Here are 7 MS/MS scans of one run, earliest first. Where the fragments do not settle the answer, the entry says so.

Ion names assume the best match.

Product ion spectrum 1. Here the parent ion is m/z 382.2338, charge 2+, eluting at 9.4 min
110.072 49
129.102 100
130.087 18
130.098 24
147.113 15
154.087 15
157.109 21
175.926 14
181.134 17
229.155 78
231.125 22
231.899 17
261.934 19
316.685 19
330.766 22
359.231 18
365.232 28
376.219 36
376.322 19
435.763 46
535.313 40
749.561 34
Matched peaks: none
Interpretation: not identified

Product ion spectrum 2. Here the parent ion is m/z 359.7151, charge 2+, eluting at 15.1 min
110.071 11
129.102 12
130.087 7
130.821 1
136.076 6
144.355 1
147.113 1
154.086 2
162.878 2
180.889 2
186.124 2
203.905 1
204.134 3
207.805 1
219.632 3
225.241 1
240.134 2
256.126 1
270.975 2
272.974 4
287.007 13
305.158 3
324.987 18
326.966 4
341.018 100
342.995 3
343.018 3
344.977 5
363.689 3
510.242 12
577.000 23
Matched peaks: none
Interpretation: no reliable match

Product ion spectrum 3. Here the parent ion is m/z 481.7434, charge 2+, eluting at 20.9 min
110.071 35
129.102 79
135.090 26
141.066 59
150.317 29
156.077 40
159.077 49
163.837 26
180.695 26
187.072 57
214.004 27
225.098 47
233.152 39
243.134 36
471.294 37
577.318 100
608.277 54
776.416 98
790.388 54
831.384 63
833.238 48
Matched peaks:
577.318  y5
776.416  y7
831.384  b8
187.072  b2
159.077  a2
233.152  y2
Interpretation: GEAQSKETL
Certainty: 85%
Precursor mass error: +0.6 ppm
Bonds covered: 4 of 8

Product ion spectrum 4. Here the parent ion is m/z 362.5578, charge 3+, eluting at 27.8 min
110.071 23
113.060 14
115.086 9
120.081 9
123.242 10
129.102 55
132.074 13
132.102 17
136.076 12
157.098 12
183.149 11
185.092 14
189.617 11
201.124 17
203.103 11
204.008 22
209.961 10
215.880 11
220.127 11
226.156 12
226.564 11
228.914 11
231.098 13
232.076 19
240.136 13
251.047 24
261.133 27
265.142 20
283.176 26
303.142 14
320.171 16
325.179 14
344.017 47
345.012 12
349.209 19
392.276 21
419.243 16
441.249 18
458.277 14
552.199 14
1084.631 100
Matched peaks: none
Interpretation: unidentified

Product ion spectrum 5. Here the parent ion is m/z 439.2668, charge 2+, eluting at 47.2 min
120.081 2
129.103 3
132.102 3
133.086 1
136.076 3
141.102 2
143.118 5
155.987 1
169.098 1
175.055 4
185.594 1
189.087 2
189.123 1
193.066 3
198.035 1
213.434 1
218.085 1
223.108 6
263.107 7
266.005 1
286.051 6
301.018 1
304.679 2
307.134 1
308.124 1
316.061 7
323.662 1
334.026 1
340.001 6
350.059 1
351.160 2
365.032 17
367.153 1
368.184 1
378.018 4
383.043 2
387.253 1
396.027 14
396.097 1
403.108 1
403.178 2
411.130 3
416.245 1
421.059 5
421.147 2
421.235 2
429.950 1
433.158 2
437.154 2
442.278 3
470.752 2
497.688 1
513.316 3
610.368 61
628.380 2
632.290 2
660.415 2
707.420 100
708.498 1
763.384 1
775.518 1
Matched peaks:
707.420  y7
610.368  y6
143.118  a2
442.278  y4
513.316  y5
169.098  y2-H2O
Interpretation: VAPPARVAP
Certainty: 65%
Competing matches: VAPPRPAGL, probability 20%
Different peptides fit this precursor.

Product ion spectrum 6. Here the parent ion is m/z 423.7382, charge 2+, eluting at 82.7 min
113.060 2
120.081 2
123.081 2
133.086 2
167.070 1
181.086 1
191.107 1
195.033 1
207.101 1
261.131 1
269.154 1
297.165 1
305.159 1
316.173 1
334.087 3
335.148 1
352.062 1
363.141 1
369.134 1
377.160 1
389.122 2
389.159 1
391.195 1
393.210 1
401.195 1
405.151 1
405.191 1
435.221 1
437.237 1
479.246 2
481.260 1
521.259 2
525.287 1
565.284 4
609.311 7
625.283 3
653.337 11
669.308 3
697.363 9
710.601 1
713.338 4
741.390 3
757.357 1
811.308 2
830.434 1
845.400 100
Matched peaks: none
Interpretation: no reliable match

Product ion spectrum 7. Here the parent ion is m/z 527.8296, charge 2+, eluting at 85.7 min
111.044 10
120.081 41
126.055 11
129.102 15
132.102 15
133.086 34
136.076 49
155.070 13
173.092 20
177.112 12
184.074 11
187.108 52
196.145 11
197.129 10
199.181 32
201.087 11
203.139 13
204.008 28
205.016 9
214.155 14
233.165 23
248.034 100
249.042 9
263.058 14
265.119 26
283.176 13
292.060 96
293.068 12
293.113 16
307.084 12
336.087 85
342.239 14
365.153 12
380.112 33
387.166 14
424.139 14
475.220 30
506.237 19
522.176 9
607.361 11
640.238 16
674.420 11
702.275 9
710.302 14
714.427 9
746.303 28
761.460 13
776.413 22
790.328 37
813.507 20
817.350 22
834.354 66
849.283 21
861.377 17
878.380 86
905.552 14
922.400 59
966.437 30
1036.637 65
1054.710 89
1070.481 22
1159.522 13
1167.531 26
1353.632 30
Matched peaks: none
Interpretation: no reliable match

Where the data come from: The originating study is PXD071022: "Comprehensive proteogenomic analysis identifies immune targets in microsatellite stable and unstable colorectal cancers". The origin of the sample is Homo sapiens. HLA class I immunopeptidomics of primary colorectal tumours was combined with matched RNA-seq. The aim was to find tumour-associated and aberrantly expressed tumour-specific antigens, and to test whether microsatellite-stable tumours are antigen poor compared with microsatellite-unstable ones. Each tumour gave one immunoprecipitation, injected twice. Sample conditions: material: primary tumor tissue (colon); clinical group: colorectal adenocarcinoma; extract: HLA class I peptides (W6/32 immunoprecipitation). Keep in mind that nobody digested this sample with a protease before measuring it. The spectra were recorded on Orbitrap Ascend.